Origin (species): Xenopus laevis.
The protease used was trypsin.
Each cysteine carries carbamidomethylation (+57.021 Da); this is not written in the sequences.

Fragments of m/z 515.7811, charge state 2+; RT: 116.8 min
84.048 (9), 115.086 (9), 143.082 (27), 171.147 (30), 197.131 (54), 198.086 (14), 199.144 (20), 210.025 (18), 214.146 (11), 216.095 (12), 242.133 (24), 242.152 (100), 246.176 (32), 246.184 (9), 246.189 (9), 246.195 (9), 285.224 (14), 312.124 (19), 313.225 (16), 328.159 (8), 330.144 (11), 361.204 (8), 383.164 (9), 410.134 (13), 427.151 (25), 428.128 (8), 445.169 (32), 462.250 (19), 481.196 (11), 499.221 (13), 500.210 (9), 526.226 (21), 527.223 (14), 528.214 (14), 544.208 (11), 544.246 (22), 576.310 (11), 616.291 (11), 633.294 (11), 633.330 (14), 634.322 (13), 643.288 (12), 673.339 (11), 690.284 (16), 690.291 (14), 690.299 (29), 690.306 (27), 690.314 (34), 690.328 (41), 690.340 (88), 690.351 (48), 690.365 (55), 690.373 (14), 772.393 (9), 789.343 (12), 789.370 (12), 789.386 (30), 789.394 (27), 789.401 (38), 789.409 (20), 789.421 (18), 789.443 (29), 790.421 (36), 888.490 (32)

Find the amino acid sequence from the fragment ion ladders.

The precursor is at m/z 515.7811, its charge is 2+, and its neutral mass is 1029.548 Da.

y ladder, read from the C-terminal end, beginning with water plus a proton (19.018):
y2 246.184: +227.166 = a mass that would fit K + V
y3 361.204: +115.020 = D
y4 462.250: +101.046 = T
y5 576.310: +114.060 = N
y6 633.330: +57.020 = G
y7 690.340: +57.010 = G
y8 789.409: +99.069 = V
y9 888.490: +99.081 = V
How far from the last y ion to MH+? 142.06 = possibly A + A

b series (read from the N-terminus; start 1.007, a proton):
b2 143.082: +142.075 = possibly A + A
b3 242.152: +99.070 = V

Together the steps give [142.075 Da]VVGGNTD[227.166 Da], with each open stretch written as its mass.

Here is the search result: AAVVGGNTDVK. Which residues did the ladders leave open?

142.075 = AA (calculated 142.074)
227.166 = VK (calculated 227.163)
The peptide's calculated mass is 1029.545 Da.

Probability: 99%
Explained peaks: [(242.152, "b3"), (690.340, "y7"), (888.490, "y9"), (143.082, "b2"), (789.409, "y8"), (462.250, "y4"), (633.330, "y6"), (673.339, "y7-NH3"), (616.291, "y6-NH3"), (576.310, "y5"), (330.144, "int GGNT"), (115.086, "a2"), (246.184, "y2"), (772.393, "y8-NH3"), (361.204, "y3"), (328.159, "int VGGN")]